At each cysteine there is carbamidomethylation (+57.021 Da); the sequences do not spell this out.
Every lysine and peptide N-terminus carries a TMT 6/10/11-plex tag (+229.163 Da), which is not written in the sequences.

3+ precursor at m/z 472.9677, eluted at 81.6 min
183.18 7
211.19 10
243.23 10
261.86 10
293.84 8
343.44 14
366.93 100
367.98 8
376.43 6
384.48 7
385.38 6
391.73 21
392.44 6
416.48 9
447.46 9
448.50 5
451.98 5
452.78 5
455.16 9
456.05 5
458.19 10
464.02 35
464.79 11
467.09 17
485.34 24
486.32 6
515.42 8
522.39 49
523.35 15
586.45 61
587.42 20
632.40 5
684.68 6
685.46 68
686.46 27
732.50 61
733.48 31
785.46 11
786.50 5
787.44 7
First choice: VRTVLNEK (tentative, 40%); none of these (tentative, 60%)
Observed mass: 1415.881 Da
Marked peaks:
mz,ion
376.43,y1
732.50,y4
366.93,y4^2+
416.48,y5^2+
485.34,b2
243.23,b2^2+
586.45,b3
293.84,b3^2+
685.46,b4
343.44,b4^2+
486.32,b2 isotope
587.42,b3 isotope
686.46,b4 isotope
733.48,y4 isotope

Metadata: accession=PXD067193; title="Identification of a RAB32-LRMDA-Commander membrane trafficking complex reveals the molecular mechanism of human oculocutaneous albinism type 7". The sample was obtained from Homo sapiens. Sample details: material: GFP-trap pulldown from cultured cells; treatment: GFP-trap pull-down; method: TMT 10plex, high-pH fractionated, SPS-MS3, Proteome Discoverer result file. Digested with trypsin. These are CID spectra. Low-resolution MS/MS; allow 0.5 m/z on fragment masses.